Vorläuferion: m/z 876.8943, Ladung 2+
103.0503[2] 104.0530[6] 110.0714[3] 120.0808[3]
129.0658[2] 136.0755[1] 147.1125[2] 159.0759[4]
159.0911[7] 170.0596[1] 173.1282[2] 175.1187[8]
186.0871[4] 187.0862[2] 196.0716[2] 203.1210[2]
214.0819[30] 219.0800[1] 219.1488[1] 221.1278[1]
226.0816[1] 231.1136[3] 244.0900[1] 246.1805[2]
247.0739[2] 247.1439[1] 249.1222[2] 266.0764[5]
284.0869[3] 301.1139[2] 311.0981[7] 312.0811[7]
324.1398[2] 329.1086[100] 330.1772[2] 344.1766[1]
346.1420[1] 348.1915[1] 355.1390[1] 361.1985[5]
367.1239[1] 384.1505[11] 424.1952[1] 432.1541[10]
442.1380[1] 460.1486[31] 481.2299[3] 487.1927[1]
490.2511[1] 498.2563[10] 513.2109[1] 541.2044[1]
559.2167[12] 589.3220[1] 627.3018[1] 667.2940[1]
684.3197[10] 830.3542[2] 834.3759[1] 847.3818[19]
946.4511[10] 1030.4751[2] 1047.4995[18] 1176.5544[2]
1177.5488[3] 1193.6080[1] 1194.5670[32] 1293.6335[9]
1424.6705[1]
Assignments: 104.05 imm. M, 110.07 imm. H, 120.08 imm. F, 136.08 imm. Y, 159.09 imm. W, 175.12 y(1)+, 186.09 a(2)+, 196.07 b(2)-H2O+, 203.12 internal-MV-CO, 214.08 b(2)+, 219.08 internal-DM-CO, 219.15 internal-VF-CO, 221.13 internal-FT-CO, 231.11 internal-MV, 244.09 internal-QD, 247.07 internal-DM, 247.14 internal-VF, 249.12 internal-FT, 301.11 a(3)+, 311.10 b(3)-H2O+, 312.08 b(3)-NH3+, 329.11 b(3)+, 346.14 internal-DMV, 348.19 internal-VFT, 361.20 y(2)+, 432.15 a(4)+, 442.14 b(4)-H2O+, 460.15 b(4)+, 481.23 y(3)-NH3+, 487.19 internal-YGEH, 498.26 y(3)+, 541.20 b(5)-H2O+, 559.22 b(5)+, 627.30 y(4)+, 667.29 y(5)-NH3+, 684.32 y(5)+, 830.35 y(6)-NH3+, 834.38 y(13)++, 847.38 y(6)+, 946.45 y(7)+, 1030.48 y(8)-NH3+, 1047.50 y(8)+, 1176.55 y(9)-H2O+, 1177.55 y(9)-NH3+, 1194.57 y(9)+, 1293.63 y(10)+, 1424.67 y(11)+
Proposed peptide: [+27.9949]-GQDMVFTVYGEHWR [85%]
Precursor error: +0.8 ppm
Cleavages seen: 13 of 13
Residues the ladder does not order: none

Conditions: The protease here was trypsin. The measurements were made on Q Exactive.